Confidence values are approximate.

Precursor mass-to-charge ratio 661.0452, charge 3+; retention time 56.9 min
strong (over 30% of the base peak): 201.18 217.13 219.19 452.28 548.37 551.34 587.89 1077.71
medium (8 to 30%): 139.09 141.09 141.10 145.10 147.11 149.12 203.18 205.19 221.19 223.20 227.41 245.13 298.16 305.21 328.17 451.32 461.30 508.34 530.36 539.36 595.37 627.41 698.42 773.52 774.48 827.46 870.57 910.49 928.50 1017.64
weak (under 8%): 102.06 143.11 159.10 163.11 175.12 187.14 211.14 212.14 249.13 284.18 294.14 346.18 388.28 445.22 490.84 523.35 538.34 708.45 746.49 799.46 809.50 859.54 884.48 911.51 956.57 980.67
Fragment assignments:
451.32  y_1 +K[iTRAQ8plex]
508.34  y_2 +G
595.37  y_3 +S
708.45  y_4 +L
809.50  y_5 +T
956.57  y_6 +F
452.28  b_1 +[iTRAQ8plex]-F
551.34  b_2 +V
698.42  b_3 +F
827.46  b_4 +E
928.50  b_5 +T
910.49  b_5-H2O
523.35  a_2
799.46  a_4
102.06  imm E
305.21  tag ion
Proposed peptides:
- [iTRAQ8plex]-FVFETPFTLSGK[iTRAQ8plex] [0.99]
PTMs: an iTRAQ 8-plex tag on the N-terminus and an iTRAQ 8-plex tag on K12 | Molecular formula: C81[13C]14H145N19[15N]2O24 | Calculated monoisotopic mass: 1980.1182 Da | Intensity explained: 24% | Bond coverage: 11 of 11 | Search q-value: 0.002 | Order not fixed by the main ion series: none

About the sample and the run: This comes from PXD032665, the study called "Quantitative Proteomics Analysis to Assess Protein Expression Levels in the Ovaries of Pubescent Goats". Organism(s): Capra hircus. Experimental condition: strain: Anhui white goat; material: ovary; itraq mix: prepubertal and pubertal ovaries. Proteins were proteolysed with trypsin. Data acquired on Q Exactive HF.